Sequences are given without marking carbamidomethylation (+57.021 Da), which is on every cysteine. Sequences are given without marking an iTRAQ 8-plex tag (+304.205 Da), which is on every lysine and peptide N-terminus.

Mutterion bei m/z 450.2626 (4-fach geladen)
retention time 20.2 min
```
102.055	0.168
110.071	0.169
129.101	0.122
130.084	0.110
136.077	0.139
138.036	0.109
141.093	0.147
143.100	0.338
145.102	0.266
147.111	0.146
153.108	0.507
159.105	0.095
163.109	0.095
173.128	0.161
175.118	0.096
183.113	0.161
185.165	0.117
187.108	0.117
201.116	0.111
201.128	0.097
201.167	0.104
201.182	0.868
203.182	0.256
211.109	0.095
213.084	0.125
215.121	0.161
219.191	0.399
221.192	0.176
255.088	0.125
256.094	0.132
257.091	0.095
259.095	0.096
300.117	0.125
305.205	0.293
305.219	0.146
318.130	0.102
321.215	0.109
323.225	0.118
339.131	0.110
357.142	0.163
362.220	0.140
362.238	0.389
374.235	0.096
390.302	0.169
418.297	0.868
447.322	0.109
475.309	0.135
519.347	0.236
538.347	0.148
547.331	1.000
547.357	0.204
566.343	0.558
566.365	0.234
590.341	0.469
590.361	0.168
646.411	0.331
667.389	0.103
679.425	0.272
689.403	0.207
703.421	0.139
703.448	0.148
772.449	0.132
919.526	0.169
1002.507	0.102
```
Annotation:
- 547.331: b2+
- 418.297: b1+
- 566.343: y2+
- 646.411: b3+
- 679.425: y3+
- 519.347: a2+
- 390.302: a1+
- 102.055: E immonium
- 703.421: b4+
- 772.449: b5-H2O+
- 300.117: internal-SET-H2O
- 318.130: internal-SET
Matches:
  LEVGSETVIDK - 0.99
Molecular formula: C65[13C]14H136N18[15N]2O26 | Calculated mass: 1797.0345 Da | Intensity explained: 30% | Bond coverage: 6 of 10 | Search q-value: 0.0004 | Measured neutral mass: 1797.021 Da

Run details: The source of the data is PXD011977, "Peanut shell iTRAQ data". The sample originates from Arachis hypogaea. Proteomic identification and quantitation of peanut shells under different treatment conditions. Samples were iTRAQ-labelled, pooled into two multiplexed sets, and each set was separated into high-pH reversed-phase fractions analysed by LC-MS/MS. Conditions of this sample: run type: fraction series; material: shell; extract: high-pH reversed-phase peptide fraction; itraq channels: mixed treatment conditions. Peptides were generated by digestion with trypsin. Run on TripleTOF 5600.